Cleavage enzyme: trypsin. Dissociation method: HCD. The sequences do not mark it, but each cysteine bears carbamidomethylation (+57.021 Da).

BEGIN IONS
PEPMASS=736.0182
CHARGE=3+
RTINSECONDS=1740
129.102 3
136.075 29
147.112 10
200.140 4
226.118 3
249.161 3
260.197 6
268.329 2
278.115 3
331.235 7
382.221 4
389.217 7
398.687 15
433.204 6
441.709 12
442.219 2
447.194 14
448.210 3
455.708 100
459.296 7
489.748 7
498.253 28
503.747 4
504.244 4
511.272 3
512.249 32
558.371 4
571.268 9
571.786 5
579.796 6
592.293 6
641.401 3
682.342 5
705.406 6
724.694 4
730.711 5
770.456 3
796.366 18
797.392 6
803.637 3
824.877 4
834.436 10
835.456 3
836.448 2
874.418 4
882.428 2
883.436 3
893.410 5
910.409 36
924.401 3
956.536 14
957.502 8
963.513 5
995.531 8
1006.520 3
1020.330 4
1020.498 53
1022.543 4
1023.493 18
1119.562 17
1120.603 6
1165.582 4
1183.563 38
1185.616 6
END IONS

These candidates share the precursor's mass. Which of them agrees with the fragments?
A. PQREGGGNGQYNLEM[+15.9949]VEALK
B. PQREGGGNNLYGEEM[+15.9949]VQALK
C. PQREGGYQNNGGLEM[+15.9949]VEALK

B; PQREGGGNNLYGEEM[+15.9949]VQALK.

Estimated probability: 99%
Peak identities: 147.112 [y1 +K] | 260.197 [y2 +L] | 331.235 [y3 +A] | 459.296 [y4 +Q] | 834.436 [y7 +EM[+15.9949]V] | 1020.498 [y9 +GE] | 1183.563 [y10 +Y] | 592.293 [y10++] | 226.118 [b2 +PQ] | 382.221 [b3 +R] | 796.366 [b8] | 398.687 [b8++] | 910.409 [b9 +N] | 455.708 [b9++] | 1023.493 [b10 +L] | 512.249 [b10++] | 129.102 [y1-H2O] | 641.401 [y6-CH4SO] | 1119.562 [y10-CH4SO] | 447.194 [b9-NH3++] | 136.075 [imm Y]